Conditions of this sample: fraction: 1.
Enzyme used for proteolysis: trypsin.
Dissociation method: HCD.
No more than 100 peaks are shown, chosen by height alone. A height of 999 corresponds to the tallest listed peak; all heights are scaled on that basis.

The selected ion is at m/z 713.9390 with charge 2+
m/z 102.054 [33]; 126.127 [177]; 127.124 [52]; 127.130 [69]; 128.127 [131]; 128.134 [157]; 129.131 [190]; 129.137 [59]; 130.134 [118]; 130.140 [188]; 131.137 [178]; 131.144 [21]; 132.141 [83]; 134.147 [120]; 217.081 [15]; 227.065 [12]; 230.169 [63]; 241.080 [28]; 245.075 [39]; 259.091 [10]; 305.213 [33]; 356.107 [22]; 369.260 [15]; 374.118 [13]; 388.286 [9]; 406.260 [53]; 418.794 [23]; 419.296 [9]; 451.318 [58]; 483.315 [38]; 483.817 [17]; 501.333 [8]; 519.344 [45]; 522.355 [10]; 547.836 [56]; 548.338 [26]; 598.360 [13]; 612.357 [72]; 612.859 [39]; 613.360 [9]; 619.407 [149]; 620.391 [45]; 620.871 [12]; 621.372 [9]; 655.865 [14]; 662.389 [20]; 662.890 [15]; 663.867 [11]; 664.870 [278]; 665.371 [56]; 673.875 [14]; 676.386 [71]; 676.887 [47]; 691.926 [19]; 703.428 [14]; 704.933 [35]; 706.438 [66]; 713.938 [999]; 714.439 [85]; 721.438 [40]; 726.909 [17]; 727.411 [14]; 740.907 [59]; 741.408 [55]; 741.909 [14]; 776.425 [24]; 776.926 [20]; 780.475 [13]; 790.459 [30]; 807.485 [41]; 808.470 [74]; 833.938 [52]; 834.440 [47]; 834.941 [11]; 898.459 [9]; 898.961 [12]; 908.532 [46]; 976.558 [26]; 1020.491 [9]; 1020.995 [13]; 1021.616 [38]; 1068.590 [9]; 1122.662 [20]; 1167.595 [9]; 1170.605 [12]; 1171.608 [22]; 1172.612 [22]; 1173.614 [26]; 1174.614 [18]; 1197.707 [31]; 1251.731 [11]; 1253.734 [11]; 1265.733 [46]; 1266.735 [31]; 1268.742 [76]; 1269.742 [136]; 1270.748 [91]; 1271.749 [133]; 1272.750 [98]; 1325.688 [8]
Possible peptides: {"(tmtpro)-TLTTSPAK(tmtpro)": "99%"}
Bond coverage: 7 of 7
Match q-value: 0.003
Termini: one end was not made by the enzyme
Peak identities: 126.127 tag reporter; 127.124 tag reporter; 127.130 tag reporter; 128.127 tag reporter; 128.134 tag reporter; 129.131 tag reporter; 129.137 tag reporter; 130.134 tag reporter; 130.140 tag reporter; 131.137 tag reporter; 131.144 tag reporter; 132.141 tag reporter; 134.147 tag reporter; 305.213 cleaved tag; 406.260 b1; 451.318 y1; 501.333 b2-H2O; 519.344 b2; 522.355 y2; 619.407 y3; 620.391 b3; 703.428 b4-H2O; 704.933 prec-H2O²⁺; 706.438 y4; 713.938 prec²⁺; 714.439 prec²⁺ 13C; 721.438 b4; 780.475 a5; 790.459 b5-H2O; 807.485 y5; 808.470 b5; 908.532 y6; 976.558 b7; 1021.616 y7